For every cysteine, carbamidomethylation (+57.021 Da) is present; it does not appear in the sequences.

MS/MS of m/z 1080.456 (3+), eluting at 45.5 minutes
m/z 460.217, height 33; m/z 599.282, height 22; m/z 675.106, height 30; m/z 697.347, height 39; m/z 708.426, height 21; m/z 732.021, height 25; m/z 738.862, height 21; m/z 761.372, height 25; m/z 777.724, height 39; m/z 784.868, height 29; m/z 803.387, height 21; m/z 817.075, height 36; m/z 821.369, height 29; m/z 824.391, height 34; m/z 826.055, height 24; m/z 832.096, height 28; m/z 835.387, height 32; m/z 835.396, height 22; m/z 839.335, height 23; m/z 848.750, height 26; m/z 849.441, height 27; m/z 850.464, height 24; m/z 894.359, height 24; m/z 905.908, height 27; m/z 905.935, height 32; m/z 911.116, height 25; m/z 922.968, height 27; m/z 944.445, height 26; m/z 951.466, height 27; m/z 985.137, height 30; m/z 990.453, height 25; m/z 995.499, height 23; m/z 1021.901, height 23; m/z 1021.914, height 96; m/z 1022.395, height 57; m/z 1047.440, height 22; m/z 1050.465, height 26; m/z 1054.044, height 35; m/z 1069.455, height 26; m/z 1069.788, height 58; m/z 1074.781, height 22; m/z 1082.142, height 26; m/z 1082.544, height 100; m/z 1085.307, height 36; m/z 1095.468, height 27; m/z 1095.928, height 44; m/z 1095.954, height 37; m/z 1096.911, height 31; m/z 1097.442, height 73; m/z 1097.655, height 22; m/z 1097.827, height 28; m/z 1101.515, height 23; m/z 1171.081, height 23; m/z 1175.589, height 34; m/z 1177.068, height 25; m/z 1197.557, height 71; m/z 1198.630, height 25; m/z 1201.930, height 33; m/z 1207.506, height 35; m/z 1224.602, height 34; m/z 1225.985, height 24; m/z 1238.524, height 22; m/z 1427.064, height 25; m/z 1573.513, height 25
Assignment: EHGQEIADVAFPCITCGM[Oxidation]CGAQCENNVR
Reliability: low, 60%
Also possible: none in contention
Precursor neutral mass: 3238.346 Da
Marked peaks: y8 at 990.453, y10 at 1207.506, y17++ at 1021.901, b10 at 1050.465, b11 at 1197.557, b11++ at 599.282, b16-H2O++ at 905.908, prec-NH3+++ at 1074.781

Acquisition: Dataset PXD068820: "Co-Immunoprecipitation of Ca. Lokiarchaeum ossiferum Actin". The material is from Candidatus Lokiarchaeum ossiferum. Sample conditions: material: formaldehyde-crosslinked cell lysate; treatment: anti-Lokiactin antibody pull-down; extract: immunoprecipitation, on-bead digest. Proteins were subjected to digestion with trypsin. Instrument: timsTOF HT.